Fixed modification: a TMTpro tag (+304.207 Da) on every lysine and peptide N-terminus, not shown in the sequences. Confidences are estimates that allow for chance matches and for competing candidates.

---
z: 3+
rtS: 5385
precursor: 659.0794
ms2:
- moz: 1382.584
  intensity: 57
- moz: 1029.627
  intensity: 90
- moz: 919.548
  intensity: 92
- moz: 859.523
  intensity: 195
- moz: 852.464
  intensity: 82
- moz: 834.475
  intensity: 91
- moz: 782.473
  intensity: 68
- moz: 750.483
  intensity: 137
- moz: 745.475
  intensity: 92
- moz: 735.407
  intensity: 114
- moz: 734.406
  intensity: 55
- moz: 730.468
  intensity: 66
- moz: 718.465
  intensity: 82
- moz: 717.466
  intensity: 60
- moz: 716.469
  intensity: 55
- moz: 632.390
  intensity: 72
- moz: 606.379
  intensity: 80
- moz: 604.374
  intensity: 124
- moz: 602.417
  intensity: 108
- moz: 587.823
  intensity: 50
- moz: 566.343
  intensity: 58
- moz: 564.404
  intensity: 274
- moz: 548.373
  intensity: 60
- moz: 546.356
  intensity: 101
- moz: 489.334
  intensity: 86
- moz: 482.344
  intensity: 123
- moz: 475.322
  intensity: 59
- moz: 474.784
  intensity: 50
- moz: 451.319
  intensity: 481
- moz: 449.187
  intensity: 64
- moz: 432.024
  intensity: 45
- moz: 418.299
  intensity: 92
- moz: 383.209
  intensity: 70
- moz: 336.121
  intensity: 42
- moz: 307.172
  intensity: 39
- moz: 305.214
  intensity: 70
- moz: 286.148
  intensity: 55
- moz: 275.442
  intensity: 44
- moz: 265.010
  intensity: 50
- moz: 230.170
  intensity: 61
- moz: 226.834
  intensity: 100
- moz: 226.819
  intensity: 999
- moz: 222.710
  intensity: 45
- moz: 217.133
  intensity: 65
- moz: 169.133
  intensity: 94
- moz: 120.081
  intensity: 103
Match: LALQELGPVWIK, 0.99
Molecular formula: C82[13C]14H157N17[15N]4O22
Monoisotopic mass: 1974.2163 Da
Precursor error: +0.0 ppm
Explained intensity: 33%
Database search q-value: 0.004
Neutral mass: 1974.216 Da
Stretches of unproven order: L6-G7, P8-V9
Peak annotations:
305.21  cleaved tag
383.21  internal-PVW
418.30  b1
451.32  y1
489.33  b2
564.40  y2
602.42  b3
730.47  b4
750.48  y3
859.52  b5
1029.63  b7

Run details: Proteolytic enzyme: trypsin. Mass spectrometer: Orbitrap Fusion Lumos.